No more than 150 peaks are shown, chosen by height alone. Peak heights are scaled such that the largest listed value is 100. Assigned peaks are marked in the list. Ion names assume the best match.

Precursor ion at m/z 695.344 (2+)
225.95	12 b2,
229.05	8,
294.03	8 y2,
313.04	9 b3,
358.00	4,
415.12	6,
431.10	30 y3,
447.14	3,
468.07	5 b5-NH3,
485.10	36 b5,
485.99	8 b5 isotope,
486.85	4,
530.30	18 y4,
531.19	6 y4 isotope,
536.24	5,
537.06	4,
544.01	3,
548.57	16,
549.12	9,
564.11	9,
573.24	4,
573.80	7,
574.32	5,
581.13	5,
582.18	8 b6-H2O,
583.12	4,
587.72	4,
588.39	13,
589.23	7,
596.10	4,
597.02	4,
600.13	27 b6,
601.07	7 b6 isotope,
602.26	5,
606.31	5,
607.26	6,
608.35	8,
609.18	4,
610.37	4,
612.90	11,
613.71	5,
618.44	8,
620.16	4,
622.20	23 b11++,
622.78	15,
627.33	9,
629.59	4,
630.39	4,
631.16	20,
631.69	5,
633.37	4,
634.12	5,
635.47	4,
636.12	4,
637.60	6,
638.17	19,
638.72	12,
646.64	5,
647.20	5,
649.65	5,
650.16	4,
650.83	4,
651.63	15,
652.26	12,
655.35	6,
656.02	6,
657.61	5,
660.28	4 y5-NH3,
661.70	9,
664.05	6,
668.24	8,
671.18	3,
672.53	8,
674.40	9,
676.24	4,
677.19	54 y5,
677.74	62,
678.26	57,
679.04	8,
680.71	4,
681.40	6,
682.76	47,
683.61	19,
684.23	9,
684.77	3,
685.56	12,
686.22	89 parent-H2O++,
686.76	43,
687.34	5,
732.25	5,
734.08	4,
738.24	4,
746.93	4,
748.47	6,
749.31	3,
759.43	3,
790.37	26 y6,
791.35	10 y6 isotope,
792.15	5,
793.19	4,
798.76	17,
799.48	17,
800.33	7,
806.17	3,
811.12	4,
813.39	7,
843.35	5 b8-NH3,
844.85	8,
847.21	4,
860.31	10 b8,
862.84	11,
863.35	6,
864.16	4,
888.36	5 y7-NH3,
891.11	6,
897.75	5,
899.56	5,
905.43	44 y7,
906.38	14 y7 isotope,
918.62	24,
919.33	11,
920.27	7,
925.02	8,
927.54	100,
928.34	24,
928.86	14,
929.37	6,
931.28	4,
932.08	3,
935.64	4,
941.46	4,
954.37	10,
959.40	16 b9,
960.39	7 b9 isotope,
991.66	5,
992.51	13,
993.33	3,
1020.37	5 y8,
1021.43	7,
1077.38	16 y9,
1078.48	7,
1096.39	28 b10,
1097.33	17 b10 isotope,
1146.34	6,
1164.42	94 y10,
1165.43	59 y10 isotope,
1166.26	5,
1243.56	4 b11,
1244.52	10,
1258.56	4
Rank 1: PQSGDDLFVHFK (0.99)
Formula: C64H92N16O19; Matched intensity: 39%; Cleavages seen: 10 of 11; Stretches of unproven order: P1-Q2

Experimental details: Sample details: organism: Homo sapiens; material: blood serum; extract: polymeric IgA1 fraction. Protease: trypsin. Mass spectrometer: LTQ Orbitrap Velos. MS2 resolution: low (0.5 m/z tolerance).